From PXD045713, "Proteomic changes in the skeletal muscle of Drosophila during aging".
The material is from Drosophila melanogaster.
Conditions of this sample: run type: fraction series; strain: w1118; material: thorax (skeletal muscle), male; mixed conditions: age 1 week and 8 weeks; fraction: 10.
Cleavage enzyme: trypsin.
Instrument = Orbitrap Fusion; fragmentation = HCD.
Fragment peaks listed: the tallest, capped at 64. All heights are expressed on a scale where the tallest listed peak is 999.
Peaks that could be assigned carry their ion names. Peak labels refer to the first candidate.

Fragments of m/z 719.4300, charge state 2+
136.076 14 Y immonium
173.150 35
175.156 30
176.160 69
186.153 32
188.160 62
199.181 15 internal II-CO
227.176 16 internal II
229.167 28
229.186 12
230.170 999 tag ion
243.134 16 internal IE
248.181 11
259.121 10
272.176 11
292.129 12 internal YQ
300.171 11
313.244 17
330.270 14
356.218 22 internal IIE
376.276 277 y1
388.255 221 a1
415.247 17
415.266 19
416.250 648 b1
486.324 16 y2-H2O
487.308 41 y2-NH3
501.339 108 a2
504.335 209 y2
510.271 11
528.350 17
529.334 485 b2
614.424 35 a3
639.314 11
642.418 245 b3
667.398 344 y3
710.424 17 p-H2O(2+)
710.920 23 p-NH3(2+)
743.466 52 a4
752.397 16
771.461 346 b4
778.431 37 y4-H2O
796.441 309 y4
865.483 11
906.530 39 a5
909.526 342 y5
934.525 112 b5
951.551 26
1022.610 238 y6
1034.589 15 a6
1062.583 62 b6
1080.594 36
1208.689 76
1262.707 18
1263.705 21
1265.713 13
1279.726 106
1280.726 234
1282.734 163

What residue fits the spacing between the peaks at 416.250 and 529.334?
A difference of 113.084 is observed; it matches leucine or isoleucine (L/I), residue mass 113.084.

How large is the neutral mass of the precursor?
Applying (m/z − 1.00728) × 2 yields 1436.845 Da.

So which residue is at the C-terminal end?
Lysine (K).

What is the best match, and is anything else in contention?
(tmt)-WIIEYQK(tmt)
Confidence: 0.99
Alternative assignments: none found

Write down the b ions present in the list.
b1, b2, b3, b4, b5 and b6.

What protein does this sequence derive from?
Adenylyl cyclase-associated protein (capt, Q9VPX6), residues 637 to 643.

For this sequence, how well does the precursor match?
m/z calculated: 719.4289. Resulting error: +1.5 ppm.